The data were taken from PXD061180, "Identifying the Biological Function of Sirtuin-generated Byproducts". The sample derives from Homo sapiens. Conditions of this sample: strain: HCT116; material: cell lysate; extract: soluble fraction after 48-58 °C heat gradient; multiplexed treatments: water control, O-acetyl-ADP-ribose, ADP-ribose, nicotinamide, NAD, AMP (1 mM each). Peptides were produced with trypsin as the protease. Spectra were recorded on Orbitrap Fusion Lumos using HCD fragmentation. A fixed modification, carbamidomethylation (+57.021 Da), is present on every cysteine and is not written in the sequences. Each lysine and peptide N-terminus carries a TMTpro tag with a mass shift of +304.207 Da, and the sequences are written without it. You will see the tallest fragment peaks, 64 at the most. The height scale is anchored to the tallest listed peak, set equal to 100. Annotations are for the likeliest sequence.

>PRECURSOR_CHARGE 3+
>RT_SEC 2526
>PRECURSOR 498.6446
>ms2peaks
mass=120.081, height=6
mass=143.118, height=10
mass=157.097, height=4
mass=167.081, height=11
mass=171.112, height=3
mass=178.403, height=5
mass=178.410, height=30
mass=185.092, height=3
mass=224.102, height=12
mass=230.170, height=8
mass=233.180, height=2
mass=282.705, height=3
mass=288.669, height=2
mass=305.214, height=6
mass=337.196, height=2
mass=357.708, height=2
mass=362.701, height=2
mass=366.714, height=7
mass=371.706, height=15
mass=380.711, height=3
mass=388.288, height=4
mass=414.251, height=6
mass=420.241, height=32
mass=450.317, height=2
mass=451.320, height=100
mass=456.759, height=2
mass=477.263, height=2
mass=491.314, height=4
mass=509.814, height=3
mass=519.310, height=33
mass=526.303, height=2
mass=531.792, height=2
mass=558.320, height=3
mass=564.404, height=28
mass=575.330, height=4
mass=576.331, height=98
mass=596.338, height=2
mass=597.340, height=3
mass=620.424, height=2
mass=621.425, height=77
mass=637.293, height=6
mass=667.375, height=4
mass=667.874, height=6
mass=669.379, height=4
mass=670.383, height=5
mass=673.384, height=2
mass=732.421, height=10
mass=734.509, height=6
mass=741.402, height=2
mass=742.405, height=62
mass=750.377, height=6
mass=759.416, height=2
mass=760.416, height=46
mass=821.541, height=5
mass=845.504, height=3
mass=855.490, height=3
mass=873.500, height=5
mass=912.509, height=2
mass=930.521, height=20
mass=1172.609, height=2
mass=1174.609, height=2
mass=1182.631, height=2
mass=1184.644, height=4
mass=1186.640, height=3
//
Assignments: 451.32 is y1 +K; 564.40 is y2 +L; 282.71 is y2++; 621.43 is y3 +G; 734.51 is y4 +L; 821.54 is y5 +S; 420.24 is b1 +D; 519.31 is b2 +V; 576.33 is b3 +G; 673.38 is b4 +P; 760.42 is b5 +S; 873.50 is b6 +L; 930.52 is b7 +G; 558.32 is b3-H2O; 742.41 is b5-H2O; 855.49 is b6-H2O; 912.51 is b7-H2O; 491.31 is a2; 732.42 is a5; 845.50 is a6; 143.12 is internal LG-CO; 157.10 is internal VG; 167.08 is internal PS-H2O; 171.11 is internal LG; 185.09 is internal PS; 305.21 is tag ion
Candidates: {"DVGPSLGLK": "firm"}
Molecular formula: C55[13C]14H118N12[15N]4O19
Precursor error: +0.6 ppm
Backbone bonds with an ion: 8 of 8
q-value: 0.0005
From protein: Partitioning defective 3 homolog (PARD3, Q8TEW0)
Protein positions: 877-885